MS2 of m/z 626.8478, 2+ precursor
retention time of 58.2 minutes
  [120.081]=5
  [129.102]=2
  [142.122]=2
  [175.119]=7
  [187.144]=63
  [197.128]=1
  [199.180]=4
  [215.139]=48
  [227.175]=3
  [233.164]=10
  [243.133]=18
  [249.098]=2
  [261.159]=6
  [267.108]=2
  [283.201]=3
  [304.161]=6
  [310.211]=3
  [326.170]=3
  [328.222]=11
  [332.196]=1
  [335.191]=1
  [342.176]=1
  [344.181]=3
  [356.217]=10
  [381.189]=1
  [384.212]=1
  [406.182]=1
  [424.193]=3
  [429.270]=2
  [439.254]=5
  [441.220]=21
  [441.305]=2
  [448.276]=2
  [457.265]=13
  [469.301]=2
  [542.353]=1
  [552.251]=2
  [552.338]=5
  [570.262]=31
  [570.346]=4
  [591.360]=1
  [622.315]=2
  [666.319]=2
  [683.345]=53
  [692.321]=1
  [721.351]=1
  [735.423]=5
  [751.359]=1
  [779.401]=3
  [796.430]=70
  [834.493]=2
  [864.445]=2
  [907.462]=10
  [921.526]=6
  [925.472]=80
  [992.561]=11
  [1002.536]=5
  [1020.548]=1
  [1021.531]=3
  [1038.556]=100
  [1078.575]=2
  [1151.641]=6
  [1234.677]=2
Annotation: 175.119 y1, 187.144 a2, 197.128 b2-H2O, 199.180 internal-LL-CO, 215.139 b2, 227.175 internal-LL, 243.133 internal-LE, 249.098 internal-EH-H2O, 267.108 internal-EH, 304.161 y2, 310.211 b3-H2O, 328.222 b3, 342.176 y5(2+), 356.217 internal-LLE, 424.193 y3-NH3, 429.270 a4, 439.254 b4-H2O, 441.220 y3, 457.265 b4, 469.301 internal-LLEL, 542.353 a5, 552.251 y4-H2O, 552.338 b5-H2O, 570.262 y4, 570.346 b5, 666.319 y5-NH3, 683.345 y5, 779.401 y6-NH3, 796.430 y6, 907.462 y7-H2O, 925.472 y7, 1020.548 y8-H2O, 1021.531 y8-NH3, 1038.556 y8, 1078.575 b9, 1151.641 y9
Best candidate: TLLELIEHER (prob. 0.99)
Chemical formula: C55H93N15O18
Monoisotopic mass: 1251.6823 Da
Cleavages seen: 9 of 9
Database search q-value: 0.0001
Observed mass: 1251.681 Da
Stretches of unproven order: none

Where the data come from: The sample was taken from Staphylococcus aureus. Insoluble protein fraction digested with trypsin by microwave-assisted digestion (60°C, 30 min), dried, dissolved in 0.1% formic acid; nanoAcquity UPLC coupled to Q Exactive, HCD fragmentation. Sample conditions: extract: insoluble protein fraction, trypsin digest. The digesting enzyme was trypsin. Recorded on Q Exactive.